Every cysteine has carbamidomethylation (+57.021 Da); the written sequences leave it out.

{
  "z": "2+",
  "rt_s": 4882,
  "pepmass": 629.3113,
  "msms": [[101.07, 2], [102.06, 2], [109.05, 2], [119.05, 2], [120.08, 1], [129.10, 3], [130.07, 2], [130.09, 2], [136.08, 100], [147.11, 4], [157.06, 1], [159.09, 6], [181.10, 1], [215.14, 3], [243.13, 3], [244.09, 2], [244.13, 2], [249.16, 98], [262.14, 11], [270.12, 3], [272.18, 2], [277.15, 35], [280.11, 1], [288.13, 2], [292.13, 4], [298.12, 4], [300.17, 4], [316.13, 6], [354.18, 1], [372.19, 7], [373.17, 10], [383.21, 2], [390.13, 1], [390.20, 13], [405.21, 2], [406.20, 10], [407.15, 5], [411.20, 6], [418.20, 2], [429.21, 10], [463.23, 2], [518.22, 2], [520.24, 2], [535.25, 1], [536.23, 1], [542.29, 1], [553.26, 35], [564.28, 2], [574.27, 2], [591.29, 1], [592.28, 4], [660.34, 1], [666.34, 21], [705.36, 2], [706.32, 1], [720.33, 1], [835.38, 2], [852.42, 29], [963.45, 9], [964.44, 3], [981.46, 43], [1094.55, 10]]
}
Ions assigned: imm. Y (136.08); a2 (249.16); y7 (981.46); y4 (553.26); b2 (277.15); y6 (852.42); y5 (666.34); y3 (390.20); y2 (262.14); y3-NH3 (373.17); b3 (406.20); y8 (1094.55); int. LEW (429.21); y7-H2O (963.45); y3-H2O (372.19); int. LEW-H2O (411.20); int. EW (316.13); imm. W (159.09); int. YQD (407.15); int. WL (300.17); b4 (592.28); y1 (147.11); int. YQ (292.13); int. EW-H2O (298.12); int. LE (243.13); int. LE-CO (215.14); y1-H2O (129.10); y7-NH3 (964.44); int. EW-CO (288.13); int. QD (244.09); int. WL-CO (272.18); b4-H2O (574.27); int. LYQD (520.24); a4 (564.28); int. LYQ (405.21); imm. E (102.06); y2-H2O (244.13); y1-NH3 (130.09); int. WLY (463.23); y6-NH3^2 (418.20); b5 (705.36); imm. Q (101.07); y4-H2O (535.25); int. LEWL (542.29); int. WLYQ (591.29)
Peptide: YLEWLYQDK
Estimated confidence: 99%
Elemental formula: C61H84N12O17 | Share of listed intensity explained: 95% | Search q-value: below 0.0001 | Residues the ladder does not order: none

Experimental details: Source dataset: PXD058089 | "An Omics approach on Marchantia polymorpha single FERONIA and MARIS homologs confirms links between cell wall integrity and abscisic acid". Species: Marchantia polymorpha. Conditions of this sample: run type: fraction series; material: thallus with rhizoids; pooled conditions: Tak-1, Tak-2, Mpfer-1, Mpmri-1; extract: strong cation exchange fractionation; fraction: SCX fraction 8. Proteolytic enzyme: trypsin. Spectra were recorded on Q Exactive Plus using HCD fragmentation.